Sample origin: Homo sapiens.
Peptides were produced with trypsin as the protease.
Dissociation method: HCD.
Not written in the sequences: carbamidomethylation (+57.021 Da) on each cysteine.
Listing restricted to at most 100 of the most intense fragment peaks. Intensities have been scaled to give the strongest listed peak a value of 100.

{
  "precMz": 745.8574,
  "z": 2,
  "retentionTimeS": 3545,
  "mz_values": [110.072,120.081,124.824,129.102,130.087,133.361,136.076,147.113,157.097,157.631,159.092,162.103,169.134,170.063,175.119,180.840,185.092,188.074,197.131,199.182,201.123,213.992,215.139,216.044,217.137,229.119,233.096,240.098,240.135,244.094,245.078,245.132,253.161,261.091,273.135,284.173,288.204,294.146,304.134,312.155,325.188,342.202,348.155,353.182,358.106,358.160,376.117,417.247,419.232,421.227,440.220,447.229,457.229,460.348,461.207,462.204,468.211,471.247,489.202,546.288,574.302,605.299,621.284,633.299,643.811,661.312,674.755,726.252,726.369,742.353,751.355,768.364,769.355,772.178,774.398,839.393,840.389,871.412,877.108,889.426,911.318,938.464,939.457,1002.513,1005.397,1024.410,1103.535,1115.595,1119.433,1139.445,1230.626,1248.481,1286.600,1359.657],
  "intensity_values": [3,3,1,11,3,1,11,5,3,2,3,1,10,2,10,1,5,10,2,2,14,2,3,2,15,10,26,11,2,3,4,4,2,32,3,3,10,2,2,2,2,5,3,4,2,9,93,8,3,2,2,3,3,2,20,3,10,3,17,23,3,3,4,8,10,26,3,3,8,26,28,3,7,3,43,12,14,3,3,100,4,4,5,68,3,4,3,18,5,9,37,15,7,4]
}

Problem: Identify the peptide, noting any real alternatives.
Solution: MEDLLDLDEELR (very strong)

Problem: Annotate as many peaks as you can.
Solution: [(889.426, "y7"), (376.117, "b3"), (1002.513, "y8"), (774.398, "y6"), (1230.626, "y10"), (261.091, "b2"), (233.096, "a2"), (661.312, "y5"), (546.288, "y4"), (461.207, "a4"), (1115.595, "y9"), (489.202, "b4"), (201.123, "internal-DL-CO"), (175.119, "y1"), (288.204, "y2"), (229.119, "internal-DL"), (358.160, "internal-EDL"), (417.247, "y3"), (342.202, "internal-DLL"), (1359.657, "y11"), (245.078, "internal-ED"), (871.412, "y7-H2O"), (457.229, "internal-DLLD"), (471.247, "internal-EDLL"), (358.106, "b3-H2O")]

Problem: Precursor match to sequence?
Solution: By calculation the m/z is 745.8558, which means an error of +2.2 ppm.